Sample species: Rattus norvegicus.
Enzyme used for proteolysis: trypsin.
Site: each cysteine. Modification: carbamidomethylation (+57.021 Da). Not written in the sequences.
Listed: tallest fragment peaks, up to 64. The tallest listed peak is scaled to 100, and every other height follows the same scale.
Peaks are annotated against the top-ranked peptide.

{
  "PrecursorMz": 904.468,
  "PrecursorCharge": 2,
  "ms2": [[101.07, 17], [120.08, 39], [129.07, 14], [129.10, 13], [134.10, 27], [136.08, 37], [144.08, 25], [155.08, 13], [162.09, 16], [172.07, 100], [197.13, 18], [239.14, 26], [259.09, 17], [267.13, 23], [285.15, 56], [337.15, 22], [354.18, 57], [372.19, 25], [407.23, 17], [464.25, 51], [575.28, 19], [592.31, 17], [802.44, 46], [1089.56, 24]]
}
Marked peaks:
y3 +PYK 407.23
y4 +G 464.25
y5 +Q 592.31
y7 +PI 802.44
y10 +SAE 1089.56
b1 +(carb)-Q 172.07
b2 +L 285.15
b3 +S 372.19
y1-H2O 129.10
y5-NH3 575.28
b3-H2O 354.18
a1 144.08
int(GP) 155.08
Imm-Q 101.07
Imm-F 120.08
Imm-Y 136.08
Assignment: (carb)-QLSFSLSAEPIQGPYK
Conf.: highly likely, 90%
Theoretical neutral mass: 1806.9152 Da
Intensity explained: 77%
Cleavages seen: 8 of 15
Neutral mass: 1806.921 Da